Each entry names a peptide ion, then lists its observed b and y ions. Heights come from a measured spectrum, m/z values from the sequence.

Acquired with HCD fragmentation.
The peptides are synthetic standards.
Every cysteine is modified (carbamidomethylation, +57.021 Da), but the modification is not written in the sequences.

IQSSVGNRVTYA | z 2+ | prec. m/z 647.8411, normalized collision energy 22
mass 242.150; intensity 84; id b2,
mass 253.118; intensity 33; id y2,
mass 329.182; intensity 15; id b3,
mass 354.166; intensity 14; id y3,
mass 416.214; intensity 5; id b4,
mass 421.728; intensity 1; id b8 2+,
mass 453.234; intensity 2; id y4,
mass 471.262; intensity 4; id b9 2+,
mass 515.282; intensity 9; id b5,
mass 521.786; intensity 19; id b10 2+,
mass 527.270; intensity 3; id y10 2+,
mass 572.304; intensity 1; id b6,
mass 591.299; intensity 19; id y11 2+,
mass 603.317; intensity 27; id b11 2+,
mass 609.336; intensity 3; id y5,
mass 686.347; intensity 1; id b7,
mass 723.378; intensity 5; id y6,
mass 780.400; intensity 44; id y7,
mass 842.448; intensity 5; id b8,
mass 879.468; intensity 12; id y8,
mass 941.516; intensity 16; id b9,
mass 966.500; intensity 16; id y9,
mass 1042.564; intensity 23; id b10,
mass 1053.532; intensity 100; id y10,
mass 1181.591; intensity 2; id y11

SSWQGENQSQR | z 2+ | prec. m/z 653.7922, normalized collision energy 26
mass 175.071; intensity 3; id b2,
mass 175.119; intensity 7; id y1,
mass 303.178; intensity 5; id y2,
mass 361.151; intensity 9; id b3,
mass 390.210; intensity 15; id y3,
mass 473.720; intensity 12; id y8 2+,
mass 489.209; intensity 11; id b4,
mass 518.268; intensity 7; id y4,
mass 546.231; intensity 2; id b5,
mass 566.760; intensity 51; id y9 2+,
mass 610.276; intensity 4; id y10 2+,
mass 632.311; intensity 20; id y5,
mass 675.273; intensity 2; id b6,
mass 761.354; intensity 11; id y6,
mass 789.316; intensity 2; id b7,
mass 818.375; intensity 100; id y7,
mass 917.375; intensity 3; id b8,
mass 946.434; intensity 39; id y8,
mass 1004.407; intensity 1; id b9,
mass 1132.513; intensity 4; id y9

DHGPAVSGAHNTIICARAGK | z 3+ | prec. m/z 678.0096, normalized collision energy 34
mass 147.113; intensity 27; id y1,
mass 204.134; intensity 3; id y2,
mass 253.093; intensity 100; id b2,
mass 275.171; intensity 4; id y3,
mass 310.115; intensity 25; id b3,
mass 431.272; intensity 2; id y4,
mass 465.215; intensity 10; id b10 2+,
mass 502.310; intensity 5; id y5,
mass 522.236; intensity 8; id b11 2+,
mass 572.760; intensity 8; id b12 2+,
mass 577.273; intensity 6; id b6,
mass 620.833; intensity 16; id y11 2+,
mass 629.302; intensity 3; id b13 2+,
mass 662.340; intensity 20; id y6,
mass 728.378; intensity 8; id y14 2+,
mass 775.424; intensity 33; id y7,
mass 777.912; intensity 5; id y15 2+,
mass 792.363; intensity 17; id b9,
mass 861.957; intensity 16; id y17 2+,
mass 888.508; intensity 16; id y8,
mass 890.468; intensity 33; id y18 2+,
mass 989.556; intensity 18; id y9,
mass 1103.599; intensity 22; id y10,
mass 1240.658; intensity 6; id y11

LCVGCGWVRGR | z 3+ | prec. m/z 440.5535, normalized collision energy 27
mass 175.119; intensity 1; id y1,
mass 232.140; intensity 1; id y2,
mass 274.122; intensity 13; id b2,
mass 337.198; intensity 1; id y5 2+,
mass 365.709; intensity 1; id y6 2+,
mass 373.190; intensity 1; id b3,
mass 388.242; intensity 1; id y3,
mass 445.724; intensity 3; id y7 2+,
mass 474.235; intensity 42; id y8 2+,
mass 487.310; intensity 1; id y4,
mass 523.769; intensity 100; id y9 2+,
mass 603.785; intensity 64; id y10 2+,
mass 730.411; intensity 1; id y6,
mass 890.441; intensity 1; id y7,
mass 932.412; intensity 1; id b8,
mass 947.463; intensity 1; id y8

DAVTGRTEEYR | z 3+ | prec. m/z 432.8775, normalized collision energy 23
mass 175.119; intensity 1; id y1,
mass 187.071; intensity 16; id b2,
mass 286.140; intensity 4; id b3,
mass 338.182; intensity 5; id y2,
mass 387.187; intensity 1; id b4,
mass 427.212; intensity 1; id y6 2+,
mass 455.723; intensity 15; id y7 2+,
mass 467.225; intensity 1; id y3,
mass 506.246; intensity 100; id y8 2+,
mass 555.781; intensity 79; id y9 2+,
mass 591.299; intensity 2; id y10 2+,
mass 697.315; intensity 1; id y5